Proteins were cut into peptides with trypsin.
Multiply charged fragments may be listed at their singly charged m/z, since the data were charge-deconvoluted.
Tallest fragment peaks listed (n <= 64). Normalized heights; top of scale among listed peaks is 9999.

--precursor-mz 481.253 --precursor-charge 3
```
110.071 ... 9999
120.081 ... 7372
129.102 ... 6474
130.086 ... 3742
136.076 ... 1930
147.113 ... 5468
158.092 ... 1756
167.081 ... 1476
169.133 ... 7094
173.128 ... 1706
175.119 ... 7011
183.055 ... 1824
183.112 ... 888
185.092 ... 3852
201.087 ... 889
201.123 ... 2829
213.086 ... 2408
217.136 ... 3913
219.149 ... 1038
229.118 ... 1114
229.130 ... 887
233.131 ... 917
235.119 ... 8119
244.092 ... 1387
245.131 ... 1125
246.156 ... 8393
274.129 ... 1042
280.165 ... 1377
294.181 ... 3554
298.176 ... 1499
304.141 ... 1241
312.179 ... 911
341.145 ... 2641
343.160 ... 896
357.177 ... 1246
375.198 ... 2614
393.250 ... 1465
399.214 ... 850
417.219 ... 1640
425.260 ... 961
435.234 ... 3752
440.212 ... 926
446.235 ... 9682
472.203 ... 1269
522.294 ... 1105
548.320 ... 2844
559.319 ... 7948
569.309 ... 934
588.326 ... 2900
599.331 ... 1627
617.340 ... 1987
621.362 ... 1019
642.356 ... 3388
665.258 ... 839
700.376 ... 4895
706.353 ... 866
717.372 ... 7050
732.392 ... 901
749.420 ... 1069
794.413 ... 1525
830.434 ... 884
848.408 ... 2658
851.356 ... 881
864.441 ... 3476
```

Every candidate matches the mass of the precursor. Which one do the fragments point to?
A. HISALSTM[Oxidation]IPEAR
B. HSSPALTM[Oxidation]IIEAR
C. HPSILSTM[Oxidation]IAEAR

The answer is C.

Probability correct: 0.99
Matched peaks: 110.071 = imm. H | 158.092 = y1-17 | 175.119 = y1 | 229.130 = y2-17 | 235.119 = b2 | 246.156 = y2 | 280.165 = y5^2 | 298.176 = int(PSI) | 304.141 = b3-18 | 375.198 = y3 | 435.234 = b4 | 446.235 = y4 | 548.320 = b5 | 559.319 = y5 | 617.340 = b6-18 | 642.356 = y6-64 | 706.353 = y6 | 830.434 = y8-64